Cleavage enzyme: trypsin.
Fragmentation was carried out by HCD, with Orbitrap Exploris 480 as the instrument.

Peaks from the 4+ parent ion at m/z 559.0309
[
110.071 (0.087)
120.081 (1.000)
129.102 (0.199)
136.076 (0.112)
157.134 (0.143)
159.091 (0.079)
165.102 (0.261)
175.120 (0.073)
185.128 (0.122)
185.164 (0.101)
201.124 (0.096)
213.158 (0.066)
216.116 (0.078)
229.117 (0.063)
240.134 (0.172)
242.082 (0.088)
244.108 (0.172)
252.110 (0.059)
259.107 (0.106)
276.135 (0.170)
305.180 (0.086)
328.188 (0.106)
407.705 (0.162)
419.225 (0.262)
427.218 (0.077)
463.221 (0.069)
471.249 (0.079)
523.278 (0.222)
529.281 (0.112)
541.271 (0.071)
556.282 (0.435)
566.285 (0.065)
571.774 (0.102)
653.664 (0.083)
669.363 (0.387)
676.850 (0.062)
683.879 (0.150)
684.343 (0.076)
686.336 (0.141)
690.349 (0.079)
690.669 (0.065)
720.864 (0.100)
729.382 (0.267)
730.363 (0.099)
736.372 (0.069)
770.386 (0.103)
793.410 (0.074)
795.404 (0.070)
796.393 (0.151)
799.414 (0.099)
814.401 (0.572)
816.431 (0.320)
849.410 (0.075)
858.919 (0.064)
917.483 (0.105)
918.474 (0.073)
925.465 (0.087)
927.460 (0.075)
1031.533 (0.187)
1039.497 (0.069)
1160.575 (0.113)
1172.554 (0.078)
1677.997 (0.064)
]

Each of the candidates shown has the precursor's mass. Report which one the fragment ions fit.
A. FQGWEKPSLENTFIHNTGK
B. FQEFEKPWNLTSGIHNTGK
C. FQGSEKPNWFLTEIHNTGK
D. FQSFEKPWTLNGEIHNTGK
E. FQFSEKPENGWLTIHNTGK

A - FQGWEKPSLENTFIHNTGK.

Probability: 99%
Assigned peaks: 110.071 [immonium H] | 120.081 [immonium F] | 129.102 [y1-H2O] | 159.091 [immonium W] | 201.124 [internal SL] | 244.108 [internal GW] | 252.110 [internal HN] | 259.107 [b2-NH3] | 276.135 [b2] | 305.180 [y3] | 419.225 [y4] | 427.218 [internal PSLE] | 529.281 [y14+++] | 556.282 [y5] | 571.774 [y10-H2O++] | 669.363 [y6] | 720.864 [y13-NH3++] | 729.382 [y13++] | 793.410 [y14++] | 799.414 [y7-NH3] | 816.431 [y7] | 917.483 [y8] | 1031.533 [y9] | 1160.575 [y10]